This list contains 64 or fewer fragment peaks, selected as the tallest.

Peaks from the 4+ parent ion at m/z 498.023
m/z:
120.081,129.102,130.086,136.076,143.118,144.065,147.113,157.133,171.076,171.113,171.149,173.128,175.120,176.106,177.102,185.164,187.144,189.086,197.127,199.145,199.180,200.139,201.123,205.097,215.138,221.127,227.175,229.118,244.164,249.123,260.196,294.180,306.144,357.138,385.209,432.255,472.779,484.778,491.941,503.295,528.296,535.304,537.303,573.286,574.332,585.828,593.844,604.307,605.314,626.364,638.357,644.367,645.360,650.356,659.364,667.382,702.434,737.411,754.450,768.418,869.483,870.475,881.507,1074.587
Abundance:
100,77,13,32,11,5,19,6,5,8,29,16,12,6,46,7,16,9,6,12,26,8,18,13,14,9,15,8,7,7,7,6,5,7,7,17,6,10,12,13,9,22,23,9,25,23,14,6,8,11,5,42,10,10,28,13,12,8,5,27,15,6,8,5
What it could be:
  VVESTGVFTTVDKASAHLK (99%)
PTMs: none
Molecular formula: C88H145N23O29
Calculated mass: 1988.0579 Da
Intensity explained: 41%
Precursor neutral mass: 1988.063 Da
Termini: one end was not made by the enzyme
Order not shown by the fragments: E3-T5, A14-H17
Explained peaks: 120.081 = immonium F, 129.102 = y1-H2O, 130.086 = y1-NH3, 147.113 = y1, 171.149 = a2, 199.145 = b2, 260.196 = y2, 484.778 = y9^2, 491.941 = y14^3, 535.304 = y10^2, 573.286 = b6, 585.828 = y11^2, 626.364 = y6, 650.356 = y12-H2O^2, 659.364 = y12^2, 737.411 = y14^2, 754.450 = y7, 869.483 = y8

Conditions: Protein cleavage by trypsin. Fragmentation by HCD.